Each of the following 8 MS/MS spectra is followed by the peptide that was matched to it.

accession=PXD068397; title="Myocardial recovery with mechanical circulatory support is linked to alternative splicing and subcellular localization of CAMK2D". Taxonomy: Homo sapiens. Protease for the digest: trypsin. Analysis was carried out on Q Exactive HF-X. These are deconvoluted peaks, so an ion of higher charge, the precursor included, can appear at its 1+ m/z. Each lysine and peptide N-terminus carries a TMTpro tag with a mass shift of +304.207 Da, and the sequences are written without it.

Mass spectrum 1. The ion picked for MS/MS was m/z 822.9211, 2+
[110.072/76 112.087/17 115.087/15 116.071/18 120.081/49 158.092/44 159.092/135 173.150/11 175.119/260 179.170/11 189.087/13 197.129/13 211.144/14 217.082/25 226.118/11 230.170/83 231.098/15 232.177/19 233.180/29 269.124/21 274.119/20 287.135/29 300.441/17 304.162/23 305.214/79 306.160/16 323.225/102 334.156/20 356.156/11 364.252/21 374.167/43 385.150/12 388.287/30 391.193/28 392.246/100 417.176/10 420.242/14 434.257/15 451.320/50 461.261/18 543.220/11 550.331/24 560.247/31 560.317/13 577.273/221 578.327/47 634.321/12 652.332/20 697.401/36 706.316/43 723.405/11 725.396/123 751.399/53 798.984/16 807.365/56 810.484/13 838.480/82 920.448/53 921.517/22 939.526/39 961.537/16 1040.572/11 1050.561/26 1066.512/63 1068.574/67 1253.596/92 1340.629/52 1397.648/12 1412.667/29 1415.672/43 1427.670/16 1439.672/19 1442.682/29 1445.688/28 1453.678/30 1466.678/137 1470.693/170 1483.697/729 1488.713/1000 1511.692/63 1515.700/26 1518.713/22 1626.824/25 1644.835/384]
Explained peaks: {"Imm-R-17": 112.087, "Imm-F": 120.081, "y_1-17": 158.092, "Imm-W": 159.092, "y_1": 175.119, "y_2-17": 287.135, "y_2": 304.162, "cleaved tag": 305.214, "a_1": 364.252, "y_3-17": 374.167, "y_3": 391.193, "b_1": 392.246, "internal-TEW": 417.176, "a_2": 550.331, "y_4-17": 560.247, "b_2-18": 560.317, "y_4": 577.273, "b_2": 578.327, "a_3": 697.401, "y_5": 706.316, "b_3": 725.396, "y_6": 807.365, "a_4": 810.484, "b_4": 838.480, "y_7": 920.448, "b_5-18": 921.517, "b_5": 939.526, "a_6": 1040.572, "b_6-18": 1050.561, "b_6": 1068.574, "y_9": 1253.596, "parent": 1644.835}
Proposed peptide: SWFLTEWSER 99%
Modified residues: only the fixed ones; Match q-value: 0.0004; Taxon: Homo sapiens; Precursor neutral mass: 1643.828 Da

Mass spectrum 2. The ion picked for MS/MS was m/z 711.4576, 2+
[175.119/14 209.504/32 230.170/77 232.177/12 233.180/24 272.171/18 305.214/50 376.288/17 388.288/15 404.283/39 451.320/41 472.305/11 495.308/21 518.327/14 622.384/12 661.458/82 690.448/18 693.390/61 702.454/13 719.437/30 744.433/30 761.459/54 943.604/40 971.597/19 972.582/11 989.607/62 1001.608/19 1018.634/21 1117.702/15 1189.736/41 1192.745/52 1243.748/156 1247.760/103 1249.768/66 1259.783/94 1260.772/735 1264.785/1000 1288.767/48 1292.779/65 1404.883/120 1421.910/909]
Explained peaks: {"cleaved tag": 305.214, "a_1": 376.288, "b_1": 404.283, "y_1": 451.320, "b_2": 518.327, "y_3": 661.458, "parent-18(2+)": 702.454, "b_4-17": 744.433, "b_4": 761.459, "a_6": 943.604, "b_6": 971.597, "y_6-17": 1001.608, "y_6": 1018.634, "parent": 1421.910}
Proposed peptide: VNSRPIK 90%
Modified residues: only the fixed ones; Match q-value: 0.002; Taxon: Homo sapiens; Precursor neutral mass: 1420.901 Da

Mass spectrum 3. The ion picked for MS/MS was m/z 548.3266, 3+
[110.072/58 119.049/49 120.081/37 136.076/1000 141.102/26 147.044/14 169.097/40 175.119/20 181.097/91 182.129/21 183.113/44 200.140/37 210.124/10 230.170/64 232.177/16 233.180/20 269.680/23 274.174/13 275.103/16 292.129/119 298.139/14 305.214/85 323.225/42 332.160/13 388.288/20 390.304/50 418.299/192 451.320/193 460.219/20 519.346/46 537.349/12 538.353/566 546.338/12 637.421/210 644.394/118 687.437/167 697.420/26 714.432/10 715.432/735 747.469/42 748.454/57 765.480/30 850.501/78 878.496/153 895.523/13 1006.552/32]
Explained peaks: {"Imm-Y": 136.076, "internal-PA-28": 141.102, "internal-PA": 169.097, "y_2(2+)": 269.680, "internal-YQ": 292.129, "internal-EPA": 298.139, "cleaved tag": 305.214, "internal-PAY": 332.160, "a_1": 390.304, "b_1": 418.299, "y_1": 451.320, "internal-PAYQ": 460.219, "a_2": 519.346, "y_2": 538.353, "y_3": 637.421, "b_3": 644.394, "a_4": 687.437, "b_4-18": 697.420, "b_4": 715.432, "y_4-18": 747.469, "y_4-17": 748.454, "y_4": 765.480, "a_5": 850.501, "b_5": 878.496, "b_6": 1006.552}
Proposed peptide: LEPAYQVSK 99%
Modified residues: only the fixed ones; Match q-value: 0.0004; Taxon: Homo sapiens; Precursor neutral mass: 1641.958 Da

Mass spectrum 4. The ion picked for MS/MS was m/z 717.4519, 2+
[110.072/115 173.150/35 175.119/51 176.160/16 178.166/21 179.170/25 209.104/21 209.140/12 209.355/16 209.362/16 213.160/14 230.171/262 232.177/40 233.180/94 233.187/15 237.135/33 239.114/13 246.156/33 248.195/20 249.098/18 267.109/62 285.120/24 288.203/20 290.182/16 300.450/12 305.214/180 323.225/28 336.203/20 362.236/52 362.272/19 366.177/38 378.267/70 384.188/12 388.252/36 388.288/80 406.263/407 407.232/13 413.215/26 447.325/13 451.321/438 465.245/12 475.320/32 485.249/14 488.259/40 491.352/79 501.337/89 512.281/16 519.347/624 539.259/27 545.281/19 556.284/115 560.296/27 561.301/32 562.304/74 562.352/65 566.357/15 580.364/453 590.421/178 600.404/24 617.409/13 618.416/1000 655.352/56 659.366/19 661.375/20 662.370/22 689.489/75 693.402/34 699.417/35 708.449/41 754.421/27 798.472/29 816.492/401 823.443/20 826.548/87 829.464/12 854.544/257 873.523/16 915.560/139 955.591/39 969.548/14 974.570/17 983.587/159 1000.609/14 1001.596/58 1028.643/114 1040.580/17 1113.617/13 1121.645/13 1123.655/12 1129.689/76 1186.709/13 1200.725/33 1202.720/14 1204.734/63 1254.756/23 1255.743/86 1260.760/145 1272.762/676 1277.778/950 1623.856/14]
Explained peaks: {"Imm-H": 110.072, "internal-VH-28": 209.140, "internal-LV": 213.160, "internal-VH": 237.135, "internal-HE-28": 239.114, "internal-HE-18": 249.098, "internal-HE": 267.109, "cleaved tag": 305.214, "internal-VVH": 336.203, "internal-VHE": 366.177, "a_1": 378.267, "b_1": 406.263, "y_1": 451.321, "internal-VVHE": 465.245, "a_2": 491.352, "b_2-18": 501.337, "b_2": 519.347, "y_2-18": 562.352, "y_2": 580.364, "a_3": 590.421, "b_3-18": 600.404, "b_3": 618.416, "y_3-18": 699.417, "parent-18(2+)": 708.449, "y_4": 816.492, "a_5": 826.548, "b_5": 854.544, "y_5": 915.560, "a_6": 955.591, "b_6": 983.587, "y_6": 1028.643}
Proposed peptide: TLVVHEK 98%
Modified residues: only the fixed ones; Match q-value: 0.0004; Taxon: Homo sapiens; Precursor neutral mass: 1432.889 Da

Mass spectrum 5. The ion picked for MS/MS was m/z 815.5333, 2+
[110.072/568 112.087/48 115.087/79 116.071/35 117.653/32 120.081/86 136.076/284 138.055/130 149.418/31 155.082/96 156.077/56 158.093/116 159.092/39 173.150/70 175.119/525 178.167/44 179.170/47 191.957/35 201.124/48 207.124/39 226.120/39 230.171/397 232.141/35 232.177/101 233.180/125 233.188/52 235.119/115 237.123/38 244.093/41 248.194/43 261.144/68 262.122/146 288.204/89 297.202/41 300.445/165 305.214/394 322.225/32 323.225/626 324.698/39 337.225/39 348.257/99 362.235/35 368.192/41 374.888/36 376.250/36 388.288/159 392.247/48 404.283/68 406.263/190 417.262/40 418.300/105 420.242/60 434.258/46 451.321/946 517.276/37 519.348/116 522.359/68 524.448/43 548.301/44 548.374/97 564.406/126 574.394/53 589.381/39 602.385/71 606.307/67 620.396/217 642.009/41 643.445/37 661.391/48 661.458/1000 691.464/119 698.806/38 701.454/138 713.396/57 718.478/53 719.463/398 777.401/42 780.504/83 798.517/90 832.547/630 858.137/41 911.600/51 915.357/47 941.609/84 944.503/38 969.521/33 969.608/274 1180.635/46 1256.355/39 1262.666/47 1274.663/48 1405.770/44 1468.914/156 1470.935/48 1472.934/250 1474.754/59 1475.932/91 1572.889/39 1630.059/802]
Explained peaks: {"Imm-H": 110.072, "cleaved tag": 305.214, "b_1": 406.263, "y_1": 451.321, "b_2": 519.348, "y_2": 564.406, "b_3-18": 602.385, "b_3": 620.396, "y_3-18": 643.445, "y_3": 661.458, "a_4": 691.464, "b_4-18": 701.454, "b_4": 719.463, "y_4-18": 780.504, "y_4": 798.517, "b_5": 832.547, "y_5": 911.600, "a_6": 941.609, "b_6": 969.608, "parent": 1630.059}
Proposed peptide: TLTVLHPLK 99%
Modified residues: only the fixed ones; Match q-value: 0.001; Taxon: Homo sapiens; Precursor neutral mass: 1629.052 Da

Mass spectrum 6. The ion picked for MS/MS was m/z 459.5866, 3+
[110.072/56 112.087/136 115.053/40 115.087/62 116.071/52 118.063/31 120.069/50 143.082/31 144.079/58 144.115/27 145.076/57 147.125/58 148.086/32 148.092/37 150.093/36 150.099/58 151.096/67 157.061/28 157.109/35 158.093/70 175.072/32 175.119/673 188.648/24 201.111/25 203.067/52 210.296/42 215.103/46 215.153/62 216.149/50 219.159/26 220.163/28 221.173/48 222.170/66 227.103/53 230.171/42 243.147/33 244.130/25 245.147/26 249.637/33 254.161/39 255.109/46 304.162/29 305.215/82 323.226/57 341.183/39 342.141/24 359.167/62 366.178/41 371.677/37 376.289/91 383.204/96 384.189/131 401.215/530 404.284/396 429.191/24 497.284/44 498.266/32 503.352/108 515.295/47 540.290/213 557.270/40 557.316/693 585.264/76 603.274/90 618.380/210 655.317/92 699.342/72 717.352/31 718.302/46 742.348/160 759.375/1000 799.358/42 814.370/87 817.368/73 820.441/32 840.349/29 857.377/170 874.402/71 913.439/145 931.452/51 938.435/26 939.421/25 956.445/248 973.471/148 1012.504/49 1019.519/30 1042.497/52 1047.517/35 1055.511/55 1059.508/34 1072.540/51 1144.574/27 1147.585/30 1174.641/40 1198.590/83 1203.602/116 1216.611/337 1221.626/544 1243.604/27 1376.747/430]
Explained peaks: {"Imm-R-17": 112.087, "y_1-18": 157.109, "y_1-17": 158.093, "internal-DS-28": 175.072, "y_1": 175.119, "y_3(2+)": 201.111, "internal-DS": 203.067, "internal-VD": 215.103, "internal-PE": 227.103, "internal-RP": 254.161, "y_2": 304.162, "cleaved tag": 305.215, "internal-SDR": 359.167, "y_6-17(2+)": 371.677, "a_1": 376.289, "y_3-18": 383.204, "y_3-17": 384.189, "y_3": 401.215, "b_1": 404.284, "y_7-17(2+)": 429.191, "b_2": 503.352, "y_4-17": 540.290, "y_4": 557.316, "b_3": 618.380, "y_5-17": 655.317, "y_6-17": 742.348, "y_6": 759.375, "b_5": 820.441, "y_7-17": 857.377, "y_7": 874.402, "y_8-17": 956.445, "y_8": 973.471, "parent": 1376.747}
Proposed peptide: VVDSDRPER 99%
Modified residues: only the fixed ones; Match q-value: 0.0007; Taxon: Homo sapiens; Precursor neutral mass: 1375.738 Da

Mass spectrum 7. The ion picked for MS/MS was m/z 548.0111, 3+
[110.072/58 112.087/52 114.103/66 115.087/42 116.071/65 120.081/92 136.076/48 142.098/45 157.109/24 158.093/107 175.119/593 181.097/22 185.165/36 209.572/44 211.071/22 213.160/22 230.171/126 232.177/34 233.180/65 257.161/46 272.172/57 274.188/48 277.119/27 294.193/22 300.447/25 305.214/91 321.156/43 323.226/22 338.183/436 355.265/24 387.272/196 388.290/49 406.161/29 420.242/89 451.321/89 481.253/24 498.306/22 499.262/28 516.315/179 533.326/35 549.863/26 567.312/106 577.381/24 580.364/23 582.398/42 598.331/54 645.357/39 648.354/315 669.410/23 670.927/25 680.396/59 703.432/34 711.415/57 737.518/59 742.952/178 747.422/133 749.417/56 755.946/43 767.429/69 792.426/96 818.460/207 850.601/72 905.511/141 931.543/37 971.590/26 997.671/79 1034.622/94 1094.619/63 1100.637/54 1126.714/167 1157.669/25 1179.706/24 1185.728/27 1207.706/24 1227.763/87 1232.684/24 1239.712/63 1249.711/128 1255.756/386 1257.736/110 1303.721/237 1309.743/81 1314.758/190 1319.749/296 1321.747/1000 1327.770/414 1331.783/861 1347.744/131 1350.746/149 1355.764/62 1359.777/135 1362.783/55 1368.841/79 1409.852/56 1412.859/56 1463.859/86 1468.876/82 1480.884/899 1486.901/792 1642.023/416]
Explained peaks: {"Imm-R-17": 112.087, "Imm-F": 120.081, "y_1-18": 157.109, "y_1-17": 158.093, "y_1": 175.119, "y_2-17": 257.161, "y_2": 274.188, "cleaved tag": 305.214, "y_3": 387.272, "y_4-18": 498.306, "y_4": 516.315, "y_5": 645.357, "b_1": 737.518, "y_6": 792.426, "b_2": 850.601, "y_7": 905.511, "b_3": 997.671, "b_4": 1126.714, "a_5": 1227.763, "b_5": 1255.756, "b_6": 1368.841, "parent": 1642.023}
Proposed peptide: KLFEELVR 99%
Modified residues: only the fixed ones; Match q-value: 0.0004; Taxon: Homo sapiens; Precursor neutral mass: 1641.011 Da

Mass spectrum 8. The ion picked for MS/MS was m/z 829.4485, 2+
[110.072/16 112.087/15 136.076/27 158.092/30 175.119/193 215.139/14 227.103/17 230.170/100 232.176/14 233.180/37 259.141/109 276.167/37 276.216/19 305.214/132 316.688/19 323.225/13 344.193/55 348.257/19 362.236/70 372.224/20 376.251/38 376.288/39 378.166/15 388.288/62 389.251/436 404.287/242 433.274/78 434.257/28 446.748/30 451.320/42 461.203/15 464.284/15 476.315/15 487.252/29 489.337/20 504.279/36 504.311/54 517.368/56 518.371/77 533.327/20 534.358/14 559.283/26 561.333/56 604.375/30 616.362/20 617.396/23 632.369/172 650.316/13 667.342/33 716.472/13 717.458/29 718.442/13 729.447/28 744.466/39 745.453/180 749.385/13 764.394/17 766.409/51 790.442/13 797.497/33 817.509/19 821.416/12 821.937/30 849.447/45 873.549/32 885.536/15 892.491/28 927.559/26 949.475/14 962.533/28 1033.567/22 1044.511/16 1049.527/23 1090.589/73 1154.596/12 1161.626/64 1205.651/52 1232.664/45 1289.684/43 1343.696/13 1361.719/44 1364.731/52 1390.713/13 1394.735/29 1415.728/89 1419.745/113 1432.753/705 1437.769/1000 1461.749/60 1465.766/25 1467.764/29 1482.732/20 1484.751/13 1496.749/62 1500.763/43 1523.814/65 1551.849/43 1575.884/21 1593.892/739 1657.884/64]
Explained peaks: {"Imm-R-17": 112.087, "Imm-Y": 136.076, "y_1-17": 158.092, "y_1": 175.119, "y_2-17": 259.141, "y_2": 276.167, "cleaved tag": 305.214, "b_1": 362.236, "y_3-17": 372.224, "internal-VYD": 378.166, "y_3": 389.251, "b_2": 433.274, "a_3": 476.315, "y_4-17": 487.252, "y_4": 504.279, "b_3": 504.311, "b_4": 561.333, "a_5": 604.375, "b_5": 632.369, "y_5-17": 650.316, "y_5": 667.342, "a_6": 717.458, "b_6": 745.453, "y_6-17": 749.385, "y_6": 766.409, "y_7-64": 849.447, "b_7": 892.491, "b_8-64": 927.559, "y_8-64": 962.533, "y_9-64": 1033.567, "y_10-64": 1090.589, "y_10": 1154.596, "y_11-64": 1161.626, "b_10-64": 1205.651, "y_12-64": 1232.664, "b_11-18": 1364.731, "b_12-18": 1465.766, "parent": 1657.884}
Proposed peptide: GAAGALM(+15.99)VYDITR 99%
Modified residues: oxidation on M7; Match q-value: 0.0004; Taxon: Homo sapiens; Precursor neutral mass: 1656.882 Da